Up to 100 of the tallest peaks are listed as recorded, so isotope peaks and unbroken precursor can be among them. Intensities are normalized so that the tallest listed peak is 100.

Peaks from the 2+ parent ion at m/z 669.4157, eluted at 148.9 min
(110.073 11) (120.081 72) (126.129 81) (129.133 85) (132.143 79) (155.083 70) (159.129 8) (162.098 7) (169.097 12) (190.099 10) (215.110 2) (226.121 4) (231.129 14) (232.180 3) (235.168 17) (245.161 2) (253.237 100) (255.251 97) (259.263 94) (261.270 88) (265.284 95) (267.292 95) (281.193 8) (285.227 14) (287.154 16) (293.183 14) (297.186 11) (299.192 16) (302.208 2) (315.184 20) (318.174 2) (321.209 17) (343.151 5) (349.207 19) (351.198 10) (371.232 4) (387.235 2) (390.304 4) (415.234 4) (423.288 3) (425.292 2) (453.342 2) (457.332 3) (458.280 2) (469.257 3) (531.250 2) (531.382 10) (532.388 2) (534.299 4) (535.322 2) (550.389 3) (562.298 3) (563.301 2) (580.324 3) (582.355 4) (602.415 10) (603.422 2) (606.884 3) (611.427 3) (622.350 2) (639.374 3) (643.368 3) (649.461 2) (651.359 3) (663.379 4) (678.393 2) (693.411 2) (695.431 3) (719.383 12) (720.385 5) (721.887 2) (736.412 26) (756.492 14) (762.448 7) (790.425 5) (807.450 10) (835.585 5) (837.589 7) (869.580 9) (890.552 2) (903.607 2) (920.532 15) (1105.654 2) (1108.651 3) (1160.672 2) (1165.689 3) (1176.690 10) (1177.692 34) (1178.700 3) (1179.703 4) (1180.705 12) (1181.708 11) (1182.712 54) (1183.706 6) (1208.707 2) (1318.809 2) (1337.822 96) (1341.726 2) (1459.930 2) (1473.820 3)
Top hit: (tmtpro)-ILAPGIFFR (very likely, 90%)
Modified residues: a TMTpro tag on the N-terminus
Formula: C60[13C]7H105N13[15N]2O13
Monoisotopic mass: 1336.8192 Da
Residues the ladder does not order: P4-G5, F7-R9
Explained peaks: y3 (469.257) | y6 (736.412) | y7 (807.450) | y8 (920.532) | b2 (531.382) | b3 (602.415) | b5 (756.492) | b6 (869.580) | y6-NH3 (719.383) | y7-NH3 (790.425) | a1 (390.304) | precursor (1337.822) | imm(F) (120.081) | tag reporter (126.129) | tag reporter (129.133) | tag reporter (132.143) | b2 iso1 (532.388) | b3 iso1 (603.422) | y6-NH3 iso1 (720.385)

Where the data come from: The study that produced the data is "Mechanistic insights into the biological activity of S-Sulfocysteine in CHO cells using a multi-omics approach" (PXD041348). The sample was prepared from Cricetulus griseus. Recorded for this sample: run type: fraction series; strain: CHO-K1 GS; material: cells; extract: tryptic peptides, high pH reversed-phase fraction; fraction: fraction 4. Digestion was done with trypsin. Instrument for these spectra: timsTOF Pro.